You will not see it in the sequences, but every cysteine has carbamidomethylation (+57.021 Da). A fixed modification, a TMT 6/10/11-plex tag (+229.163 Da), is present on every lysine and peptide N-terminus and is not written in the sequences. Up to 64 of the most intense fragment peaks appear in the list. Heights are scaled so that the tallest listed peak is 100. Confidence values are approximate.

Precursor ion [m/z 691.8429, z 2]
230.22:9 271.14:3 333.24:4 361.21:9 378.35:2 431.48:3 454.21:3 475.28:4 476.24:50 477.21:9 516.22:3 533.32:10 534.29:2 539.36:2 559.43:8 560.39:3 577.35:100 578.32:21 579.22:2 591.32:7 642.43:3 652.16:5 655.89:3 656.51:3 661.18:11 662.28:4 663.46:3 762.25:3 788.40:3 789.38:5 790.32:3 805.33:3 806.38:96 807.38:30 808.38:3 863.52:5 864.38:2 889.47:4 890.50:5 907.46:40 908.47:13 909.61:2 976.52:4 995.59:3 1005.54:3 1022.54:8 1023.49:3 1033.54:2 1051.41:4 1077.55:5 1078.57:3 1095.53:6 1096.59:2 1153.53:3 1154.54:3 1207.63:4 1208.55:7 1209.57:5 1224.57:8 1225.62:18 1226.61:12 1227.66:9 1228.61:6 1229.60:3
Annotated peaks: 577.35 y5, 806.38 y7 +ND, 907.46 y8 +T, 1022.54 y9 +D, 361.21 b1 +M, 1095.53 b8, 1208.55 b9 +L, 271.14 y2-NH3, 1005.54 y9-NH3, 976.52 b7-H2O, 1077.55 b8-H2O, 333.24 a1, 476.24 b2 or y4, 559.43 b3-H2O or y5-H2O, 578.32 y5 M+1, 807.38 y7 M+1, 908.47 y8 M+1, 1023.49 y9 M+1, 1096.59 b8 M+1, 1209.57 b9 M+1
Top hit: MDTNDTSTLR 0.99
Modified residues: only the fixed ones; Formula: C52[13C]4H96N15[15N]O22S; Explained intensity: 67%; Measured neutral mass: 1381.671 Da; Order not shown by the fragments: N4-D5, T6-T8

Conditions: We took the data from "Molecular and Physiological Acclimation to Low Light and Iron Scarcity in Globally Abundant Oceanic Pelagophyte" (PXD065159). The sample was obtained from Pelagomonas calceolata. Proteolysis was carried out with trypsin. Precursors were fragmented using CID; instrument: LTQ Orbitrap Velos. Fragment masses are of low resolution, good to about 0.5 m/z.